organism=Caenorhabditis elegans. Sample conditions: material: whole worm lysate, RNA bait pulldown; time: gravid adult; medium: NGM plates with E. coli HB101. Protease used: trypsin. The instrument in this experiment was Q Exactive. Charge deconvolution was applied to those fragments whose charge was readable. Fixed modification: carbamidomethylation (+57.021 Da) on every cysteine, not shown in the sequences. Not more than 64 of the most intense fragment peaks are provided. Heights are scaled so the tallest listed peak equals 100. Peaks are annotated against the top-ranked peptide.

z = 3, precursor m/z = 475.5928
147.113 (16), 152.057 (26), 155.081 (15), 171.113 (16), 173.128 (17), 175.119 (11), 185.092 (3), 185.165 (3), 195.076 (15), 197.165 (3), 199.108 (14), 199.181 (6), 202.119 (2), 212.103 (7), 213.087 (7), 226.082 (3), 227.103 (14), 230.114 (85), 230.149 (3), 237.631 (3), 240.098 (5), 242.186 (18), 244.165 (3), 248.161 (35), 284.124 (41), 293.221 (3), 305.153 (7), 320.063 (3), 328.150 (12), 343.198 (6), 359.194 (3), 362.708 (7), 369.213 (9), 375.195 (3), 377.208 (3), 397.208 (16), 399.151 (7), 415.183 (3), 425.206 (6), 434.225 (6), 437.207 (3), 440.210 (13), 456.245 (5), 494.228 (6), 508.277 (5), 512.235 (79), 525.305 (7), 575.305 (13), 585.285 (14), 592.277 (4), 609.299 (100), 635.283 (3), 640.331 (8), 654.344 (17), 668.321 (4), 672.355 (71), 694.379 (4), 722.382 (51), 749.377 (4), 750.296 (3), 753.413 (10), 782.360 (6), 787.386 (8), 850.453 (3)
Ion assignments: 147.11 [y1 +K]; 248.16 [y2 +T]; 377.21 [y3 +E]; 237.63 [y4 2+ +P]; 575.31 [y5 +T]; 672.36 [y6 +P]; 787.39 [y7 +D]; 242.19 [b2 +LK]; 525.31 [b5 +PGE]; 753.41 [b7 +ID]; 230.15 [y2-H2O]; 359.19 [y3-H2O]; 456.25 [y4-H2O]; 654.34 [y6-H2O]; 508.28 [b5-NH3]; 284.12 [PGE internal]; 328.15 [TPE internal]; 397.21 [PGEI internal]; 415.18 [GEID internal]; 425.21 [PTPE internal]; 512.24 [PGEID internal]
Rank 1: LKPGEIDPTPETK
Estimated probability: 99%
Close rivals: none
Molecular formula: C63H105N15O22 | Theoretical neutral mass: 1423.7559 Da | Precursor error: +0.5 ppm | Bond coverage: 9 of 12 | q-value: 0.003 | Protein's organism: Caenorhabditis elegans | Order not fixed by the main ion series: L1-K2, P3-E5